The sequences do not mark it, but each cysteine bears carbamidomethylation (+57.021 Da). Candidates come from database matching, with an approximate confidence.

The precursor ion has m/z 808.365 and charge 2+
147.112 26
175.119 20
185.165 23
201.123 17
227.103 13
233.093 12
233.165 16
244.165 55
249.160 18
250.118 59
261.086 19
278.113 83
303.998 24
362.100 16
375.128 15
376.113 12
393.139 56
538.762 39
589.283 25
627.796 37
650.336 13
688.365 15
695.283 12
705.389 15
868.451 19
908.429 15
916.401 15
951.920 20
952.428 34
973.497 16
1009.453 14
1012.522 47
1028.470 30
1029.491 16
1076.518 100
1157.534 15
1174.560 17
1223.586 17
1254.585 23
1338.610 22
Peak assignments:
175.12  y(1)
250.12  a(2)
261.09  b(2)-NH3
278.11  b(2)
375.13  b(3)-H2O
376.11  b(3)-NH3
393.14  b(3)
538.76  y(9)²⁺
908.43  y(7)
1012.52  y(9)-CH4SO
1076.52  y(9)
1223.59  y(10)
1338.61  y(11)
Peptide matches:
* NYDFPAEM[Oxidation]TGLWR	fairly confident, 90%
Mods: oxidation on M8 | Chemical formula: C73H102N18O22S | Calculated monoisotopic mass: 1614.7137 Da | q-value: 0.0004 | Protein: Chloride intracellular channel protein 5 (CLIC5, P35526) | Residues: 390-402 | Organism: Bos taurus | Neutral mass: 1614.715 Da | Residues the ladder does not order: N1-Y2, P5-A6, E7-W12
Probable co-eluting peptide: MDDPECYFNSLPK, charge 2, m/z 808.34; its peaks: y(1) 147.11, y(2) 244.17, b(3) 362.10, y(6) 705.39, y(7) 868.45, y(9) 1157.53, y(10) 1254.59

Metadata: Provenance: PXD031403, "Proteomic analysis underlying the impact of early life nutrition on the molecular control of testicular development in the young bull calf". Sample from Bos taurus. Recorded for this sample: material: testes parenchyma. The peptides come from proteins digested with trypsin. Precursors were fragmented using HCD; instrument: Q Exactive.